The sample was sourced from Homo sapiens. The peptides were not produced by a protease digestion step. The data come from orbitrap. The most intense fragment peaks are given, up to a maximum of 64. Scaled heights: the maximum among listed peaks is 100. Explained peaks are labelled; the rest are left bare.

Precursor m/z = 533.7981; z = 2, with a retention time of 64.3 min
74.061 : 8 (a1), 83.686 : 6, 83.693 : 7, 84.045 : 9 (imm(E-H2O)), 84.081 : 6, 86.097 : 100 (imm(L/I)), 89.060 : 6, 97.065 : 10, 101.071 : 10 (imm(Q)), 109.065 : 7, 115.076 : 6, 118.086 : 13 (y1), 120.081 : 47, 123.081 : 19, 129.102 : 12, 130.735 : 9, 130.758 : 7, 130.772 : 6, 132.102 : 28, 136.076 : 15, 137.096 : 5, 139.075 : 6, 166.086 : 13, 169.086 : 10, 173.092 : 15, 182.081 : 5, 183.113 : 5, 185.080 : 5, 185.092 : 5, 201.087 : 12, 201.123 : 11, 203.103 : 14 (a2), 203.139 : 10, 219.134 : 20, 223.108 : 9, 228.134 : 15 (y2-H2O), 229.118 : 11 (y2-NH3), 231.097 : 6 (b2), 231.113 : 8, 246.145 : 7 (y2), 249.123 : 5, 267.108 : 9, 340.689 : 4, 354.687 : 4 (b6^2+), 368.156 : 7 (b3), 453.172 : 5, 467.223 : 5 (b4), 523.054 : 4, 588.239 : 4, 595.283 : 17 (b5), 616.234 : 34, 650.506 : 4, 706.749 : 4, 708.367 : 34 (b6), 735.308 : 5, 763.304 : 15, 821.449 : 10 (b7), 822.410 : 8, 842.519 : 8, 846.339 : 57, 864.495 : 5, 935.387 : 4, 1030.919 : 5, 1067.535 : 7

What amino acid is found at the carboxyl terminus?
That is valine (V).

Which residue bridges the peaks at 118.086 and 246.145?
Subtraction gives 128.059, which matches the residue mass of glutamine (Q) (128.059).

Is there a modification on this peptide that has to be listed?
No reportable modification.

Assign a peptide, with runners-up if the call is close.
TEHVQLLQV [almost certain]

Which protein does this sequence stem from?
Peroxisome proliferator-activated receptor gamma (PPARG, P37231), residues 475 to 483.